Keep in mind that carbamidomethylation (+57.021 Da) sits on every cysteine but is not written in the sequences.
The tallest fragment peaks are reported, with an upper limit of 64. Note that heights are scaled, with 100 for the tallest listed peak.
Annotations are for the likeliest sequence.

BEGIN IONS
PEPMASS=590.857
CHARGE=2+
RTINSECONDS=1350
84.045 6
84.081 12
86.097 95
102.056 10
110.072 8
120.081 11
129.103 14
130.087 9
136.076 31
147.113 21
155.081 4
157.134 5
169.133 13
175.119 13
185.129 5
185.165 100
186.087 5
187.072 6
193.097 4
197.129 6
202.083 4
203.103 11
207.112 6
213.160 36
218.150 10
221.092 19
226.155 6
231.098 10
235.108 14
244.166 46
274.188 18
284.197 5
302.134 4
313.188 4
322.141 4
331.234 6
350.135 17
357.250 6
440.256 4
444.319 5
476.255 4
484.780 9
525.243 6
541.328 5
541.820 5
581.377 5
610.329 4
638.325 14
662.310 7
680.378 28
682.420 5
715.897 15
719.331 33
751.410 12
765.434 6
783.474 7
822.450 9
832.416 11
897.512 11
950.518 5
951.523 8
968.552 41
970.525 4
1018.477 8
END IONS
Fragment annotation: 84.08 is Imm-K-NH3, 86.10 is Imm-L/I, 110.07 is Imm-H, 129.10 is y1-H2O, 130.09 is y1-NH3, 147.11 is y1, 157.13 is int IA-CO, 185.13 is int IA, 185.17 is a2, 186.09 is int AN, 203.10 is int TT, 213.16 is b2, 218.15 is y2, 284.20 is b3, 331.23 is y3, 440.26 is y8-H2O++, 444.32 is y4, 484.78 is y9++, 581.38 is y5, 682.42 is y6, 783.47 is y7, 897.51 is y8, 951.52 is y9-NH3, 968.55 is y9
Best hit: VIANTTHLLAK
Confidence: very high
Modifications: none
Formula: C53H93N15O15
Calculated mass: 1179.6976 Da
Share of listed intensity explained: 50%
Bonds covered: 9 of 10
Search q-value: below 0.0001
Precursor neutral mass: 1179.699 Da

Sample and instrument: The protease here was trypsin. Fragmentation by HCD.